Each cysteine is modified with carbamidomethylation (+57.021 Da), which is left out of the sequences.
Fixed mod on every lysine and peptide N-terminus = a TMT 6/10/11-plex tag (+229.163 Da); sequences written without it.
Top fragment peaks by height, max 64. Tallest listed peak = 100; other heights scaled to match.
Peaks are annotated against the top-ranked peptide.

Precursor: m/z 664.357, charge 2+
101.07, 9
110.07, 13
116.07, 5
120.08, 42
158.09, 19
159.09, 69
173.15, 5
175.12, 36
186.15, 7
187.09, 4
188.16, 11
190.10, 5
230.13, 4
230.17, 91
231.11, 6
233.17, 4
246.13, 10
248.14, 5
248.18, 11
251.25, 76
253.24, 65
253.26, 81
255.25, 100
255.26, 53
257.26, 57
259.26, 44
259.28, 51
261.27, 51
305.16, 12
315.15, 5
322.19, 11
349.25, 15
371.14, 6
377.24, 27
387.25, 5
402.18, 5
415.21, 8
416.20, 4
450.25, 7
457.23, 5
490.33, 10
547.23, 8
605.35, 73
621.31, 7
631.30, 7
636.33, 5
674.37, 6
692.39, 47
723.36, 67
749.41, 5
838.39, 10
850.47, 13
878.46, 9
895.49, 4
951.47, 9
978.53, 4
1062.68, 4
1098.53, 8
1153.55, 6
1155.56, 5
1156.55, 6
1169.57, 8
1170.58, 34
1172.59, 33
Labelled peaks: 175.12 (y1 +R), 322.19 (y2 +F), 450.25 (y3 +Q), 636.33 (y4 +W), 723.36 (y5 +S), 838.39 (y6 +D), 951.47 (y7 +L), 377.24 (b1 +F), 490.33 (b2 +L), 605.35 (b3 +D), 692.39 (b4 +S), 878.46 (b5 +W), 158.09 (y1-NH3), 305.16 (y2-NH3), 674.37 (b4-H2O), 349.25 (a1), 850.47 (a5), 402.18 (int(SWQ)), 101.07 (imm(Q)), 120.08 (imm(F)), 159.09 (imm(W)), 230.17 (whole tag)
Call: FLDSWQFR
Estimated confidence: secure
Alternative assignments: -
Mods: only the fixed ones
Calculated mass: 1326.6924 Da
Explained intensity: 41%
Source protein: acid phosphatase (MGAL_10B093850, A0A8B6HBX2)
Residues: 426-433
Organism: Mytilus galloprovincialis
Order not fixed by the main ion series: none

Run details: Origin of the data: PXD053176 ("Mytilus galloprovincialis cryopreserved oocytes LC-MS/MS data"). Organism(s): Mytilus galloprovincialis. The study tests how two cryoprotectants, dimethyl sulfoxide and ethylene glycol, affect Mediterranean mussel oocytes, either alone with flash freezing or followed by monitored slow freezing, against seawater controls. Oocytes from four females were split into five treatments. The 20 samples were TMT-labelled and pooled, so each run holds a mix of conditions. Conditions of this sample: material: oocytes; multiplexed conditions: seawater control, DMSO 1.5 M, ethylene glycol 1.5 M, each cryoprotectant with flash freezing or monitored slow freezing; fraction: 8. Protein cleavage by trypsin. Tandem mass spectra were obtained on LTQ Orbitrap Elite.